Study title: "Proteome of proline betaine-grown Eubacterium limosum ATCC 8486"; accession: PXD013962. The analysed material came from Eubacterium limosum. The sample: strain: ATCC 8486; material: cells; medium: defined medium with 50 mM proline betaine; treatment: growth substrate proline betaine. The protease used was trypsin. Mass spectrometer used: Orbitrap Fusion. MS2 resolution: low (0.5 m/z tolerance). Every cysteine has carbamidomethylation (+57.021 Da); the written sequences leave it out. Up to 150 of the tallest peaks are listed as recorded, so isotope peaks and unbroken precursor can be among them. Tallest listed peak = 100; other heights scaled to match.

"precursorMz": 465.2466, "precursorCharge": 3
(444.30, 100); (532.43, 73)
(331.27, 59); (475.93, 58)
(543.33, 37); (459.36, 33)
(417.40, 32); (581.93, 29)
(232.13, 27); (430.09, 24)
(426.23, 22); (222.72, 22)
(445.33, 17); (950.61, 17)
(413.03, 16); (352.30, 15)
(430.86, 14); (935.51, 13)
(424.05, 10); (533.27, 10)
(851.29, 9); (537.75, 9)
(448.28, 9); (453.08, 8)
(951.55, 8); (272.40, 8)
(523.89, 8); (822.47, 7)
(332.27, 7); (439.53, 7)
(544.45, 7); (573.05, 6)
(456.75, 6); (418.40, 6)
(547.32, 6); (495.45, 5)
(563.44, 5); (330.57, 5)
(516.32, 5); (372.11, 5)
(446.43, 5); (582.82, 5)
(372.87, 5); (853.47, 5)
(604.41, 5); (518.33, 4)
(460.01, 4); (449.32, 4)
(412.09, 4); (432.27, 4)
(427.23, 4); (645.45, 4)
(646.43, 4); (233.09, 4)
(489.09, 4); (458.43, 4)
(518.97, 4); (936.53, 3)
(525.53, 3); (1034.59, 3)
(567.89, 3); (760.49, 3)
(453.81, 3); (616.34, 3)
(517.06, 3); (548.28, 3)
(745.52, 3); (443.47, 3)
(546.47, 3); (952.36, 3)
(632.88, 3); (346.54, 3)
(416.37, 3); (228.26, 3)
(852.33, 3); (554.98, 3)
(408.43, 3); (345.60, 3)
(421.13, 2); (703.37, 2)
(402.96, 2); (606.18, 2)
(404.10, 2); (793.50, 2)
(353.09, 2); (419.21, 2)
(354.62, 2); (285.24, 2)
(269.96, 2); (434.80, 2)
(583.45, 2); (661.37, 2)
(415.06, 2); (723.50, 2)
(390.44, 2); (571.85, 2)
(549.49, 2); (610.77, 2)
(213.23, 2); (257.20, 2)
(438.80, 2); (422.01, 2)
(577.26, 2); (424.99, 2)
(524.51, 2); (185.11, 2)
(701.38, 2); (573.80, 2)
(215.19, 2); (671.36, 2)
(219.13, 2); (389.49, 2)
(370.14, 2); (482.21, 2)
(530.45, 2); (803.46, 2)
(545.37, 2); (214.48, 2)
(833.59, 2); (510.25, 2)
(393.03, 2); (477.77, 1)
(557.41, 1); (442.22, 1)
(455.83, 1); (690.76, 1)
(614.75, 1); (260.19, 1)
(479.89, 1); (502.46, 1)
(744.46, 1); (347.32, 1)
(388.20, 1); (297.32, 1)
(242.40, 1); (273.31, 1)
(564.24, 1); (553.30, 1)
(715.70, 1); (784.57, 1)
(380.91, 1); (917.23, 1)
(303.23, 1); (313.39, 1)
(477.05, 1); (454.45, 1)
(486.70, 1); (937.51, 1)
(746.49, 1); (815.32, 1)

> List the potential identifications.
* KFAAEGSCVIVGR, probability 99%

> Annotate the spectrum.
444.30: y4
532.43: b10^2+
331.27: y3
475.93: b9^2+
543.33: y5
459.36: parent-H2O^3+
417.40: b8-H2O^2+
581.93: b11^2+
232.13: y2
426.23: b8^2+
222.72: y4^2+
445.33: y4 iso1
352.30: y6^2+
424.05: y8^2+
851.29: b8
272.40: y5^2+
544.45: y5 iso1
547.32: b5
852.33: b8 iso1
703.37: y6

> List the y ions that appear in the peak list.
y2, y3, y4, y5, y6 and y8.

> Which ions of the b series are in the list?
b5, b8, b9, b10 and b11.

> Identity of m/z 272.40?
The identity of the m/z 272.40 peak is y5^2+: the last 5 residues (VIVGR), charge 2+.

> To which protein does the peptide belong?
Cytidylate kinase (B2M23_20155, A0AAC9W5E0), residues 100 to 112.